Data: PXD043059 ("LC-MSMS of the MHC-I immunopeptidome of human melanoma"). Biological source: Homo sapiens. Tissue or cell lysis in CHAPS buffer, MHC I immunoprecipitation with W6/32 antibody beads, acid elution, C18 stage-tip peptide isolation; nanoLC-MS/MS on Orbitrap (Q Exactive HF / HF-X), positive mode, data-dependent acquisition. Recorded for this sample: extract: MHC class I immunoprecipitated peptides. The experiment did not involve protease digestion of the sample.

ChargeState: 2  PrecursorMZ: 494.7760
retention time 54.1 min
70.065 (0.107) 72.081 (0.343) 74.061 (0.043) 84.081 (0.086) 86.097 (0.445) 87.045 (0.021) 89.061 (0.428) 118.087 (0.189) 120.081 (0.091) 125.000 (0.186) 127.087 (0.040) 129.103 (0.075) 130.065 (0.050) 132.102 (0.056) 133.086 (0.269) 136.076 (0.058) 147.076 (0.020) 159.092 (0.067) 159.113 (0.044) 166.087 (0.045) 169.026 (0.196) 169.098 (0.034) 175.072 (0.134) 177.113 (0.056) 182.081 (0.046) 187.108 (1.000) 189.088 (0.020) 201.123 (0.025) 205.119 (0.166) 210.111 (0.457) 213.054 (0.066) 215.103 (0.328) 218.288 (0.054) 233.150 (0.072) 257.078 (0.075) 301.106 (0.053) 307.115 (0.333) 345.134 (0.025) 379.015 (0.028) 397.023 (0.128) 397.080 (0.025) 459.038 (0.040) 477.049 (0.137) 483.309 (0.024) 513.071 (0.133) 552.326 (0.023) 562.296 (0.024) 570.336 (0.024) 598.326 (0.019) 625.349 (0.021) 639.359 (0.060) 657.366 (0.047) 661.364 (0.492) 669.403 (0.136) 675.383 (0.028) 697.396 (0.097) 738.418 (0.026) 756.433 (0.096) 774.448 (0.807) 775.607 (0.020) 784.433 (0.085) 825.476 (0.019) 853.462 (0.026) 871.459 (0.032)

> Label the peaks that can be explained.
y1 +V at 118.087; y2 +S at 205.119; y7 at 661.364; y8 +I at 774.448; b2 +DV at 215.103; b6 at 598.326; b7 +V at 697.396; b8 +S at 784.433; b9 +S at 871.459; y8-H2O at 756.433; b9-H2O at 853.462; a2 at 187.108; a6 at 570.336; a7 at 669.403; int(SS-CO) at 147.076; int(SS) at 175.072; Imm-V at 72.081; Imm-L/I at 86.097

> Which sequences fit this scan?
DVIGRGVSSV, 99%

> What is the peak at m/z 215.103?
m/z 215.103 is b2: the first 2 residues (DV), charge 1+.